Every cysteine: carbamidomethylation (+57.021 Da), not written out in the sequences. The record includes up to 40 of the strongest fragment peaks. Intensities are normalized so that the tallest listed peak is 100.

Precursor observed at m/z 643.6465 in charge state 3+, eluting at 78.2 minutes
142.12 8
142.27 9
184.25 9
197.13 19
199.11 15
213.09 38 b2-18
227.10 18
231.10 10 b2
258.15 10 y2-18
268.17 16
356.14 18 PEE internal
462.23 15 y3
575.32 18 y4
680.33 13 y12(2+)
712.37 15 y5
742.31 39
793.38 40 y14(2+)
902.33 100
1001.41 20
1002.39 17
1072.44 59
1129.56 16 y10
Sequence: ETIPEETASSTAHLWEK (0.90)
Modifications: none
Formula: C84H129N21O31
Monoisotopic mass: 1927.9163 Da
Error: +0.7 ppm
Protein match: Intermembrane lipid transfer protein VPS13A (VPS13A, Q96RL7)
Measured neutral mass: 1927.918 Da
Stretches of unproven order: E1-T2, P4-E5, E6-T7, A8-A12, W15-K17

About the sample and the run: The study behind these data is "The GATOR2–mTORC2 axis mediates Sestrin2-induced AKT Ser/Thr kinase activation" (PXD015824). Sample source (organism): Homo sapiens. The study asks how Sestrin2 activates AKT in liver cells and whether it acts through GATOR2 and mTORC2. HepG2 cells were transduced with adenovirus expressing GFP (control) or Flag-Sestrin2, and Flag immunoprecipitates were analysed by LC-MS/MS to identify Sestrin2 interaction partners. Sample conditions: strain: HepG2; material: cell lysate; extract: anti-Flag pull-down; time: 24 h after adenovirus. Proteolytic enzyme: trypsin. Fragmentation was carried out by HCD, with Orbitrap Fusion as the instrument.